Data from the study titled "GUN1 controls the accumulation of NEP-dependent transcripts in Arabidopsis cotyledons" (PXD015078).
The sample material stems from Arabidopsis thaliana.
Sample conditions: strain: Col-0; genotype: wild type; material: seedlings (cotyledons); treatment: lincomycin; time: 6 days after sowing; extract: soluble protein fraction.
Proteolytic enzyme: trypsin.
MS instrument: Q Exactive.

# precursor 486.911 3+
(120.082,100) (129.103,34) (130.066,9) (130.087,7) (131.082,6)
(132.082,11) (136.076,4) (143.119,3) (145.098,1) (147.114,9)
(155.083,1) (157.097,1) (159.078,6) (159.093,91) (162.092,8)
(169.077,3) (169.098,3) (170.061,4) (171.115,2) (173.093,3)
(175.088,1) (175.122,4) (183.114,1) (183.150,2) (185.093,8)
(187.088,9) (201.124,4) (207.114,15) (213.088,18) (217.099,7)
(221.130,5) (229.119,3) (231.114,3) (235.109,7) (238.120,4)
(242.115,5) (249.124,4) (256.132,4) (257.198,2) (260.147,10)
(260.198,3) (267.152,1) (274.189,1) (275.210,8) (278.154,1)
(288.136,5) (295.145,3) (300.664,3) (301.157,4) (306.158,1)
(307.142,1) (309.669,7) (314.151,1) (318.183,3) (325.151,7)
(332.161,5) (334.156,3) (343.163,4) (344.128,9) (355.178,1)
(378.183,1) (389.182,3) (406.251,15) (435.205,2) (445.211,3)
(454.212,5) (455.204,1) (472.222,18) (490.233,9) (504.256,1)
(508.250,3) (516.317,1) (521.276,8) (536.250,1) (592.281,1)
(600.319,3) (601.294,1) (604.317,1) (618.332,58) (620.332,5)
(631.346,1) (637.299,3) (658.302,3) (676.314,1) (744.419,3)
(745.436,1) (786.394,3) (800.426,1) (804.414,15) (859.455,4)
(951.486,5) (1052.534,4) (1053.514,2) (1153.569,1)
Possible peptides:
  FSATTFWPDMKK | almost certain
Modifications: none | Calculated monoisotopic mass: 1457.7013 Da | Observed mass: 1457.711 Da | Order taken from the database: F1-S2
Peak identities: immonium F (120.082) | y1-H2O+ (129.103) | y1-NH3+ (130.087) | internal SA-CO (131.082) | internal AT-CO (145.098) | y1+ (147.114) | internal AT-H2O (155.083) | internal SA (159.078) | immonium W (159.093) | internal AT (173.093) | internal PD-CO (185.093) | a2+ (207.114) | internal PD (213.088) | b2-H2O+ (217.099) | internal TF-CO (221.130) | internal TF-H2O (231.114) | b2+ (235.109) | internal TF (249.124) | y2-H2O+ (257.198) | internal MK (260.147) | y2+ (275.210) | a3+ (278.154) | b3-H2O+ (288.136) | y5-H2O++ (300.664) | y5-NH3++ (301.157) | y5++ (309.669) | internal FW (334.156) | internal PDM (344.128) | b4-H2O+ (389.182) | y3+ (406.251) | internal TFW (435.205) | b5-H2O+ (490.233) | y4-NH3+ (504.256) | b5+ (508.250) | y4+ (521.276) | y5-H2O+ (600.319) | y5+ (618.332) | b6-H2O+ (637.299) | y6-H2O+ (786.394) | y6+ (804.414) | y7+ (951.486) | y8+ (1052.534) | y9+ (1153.569)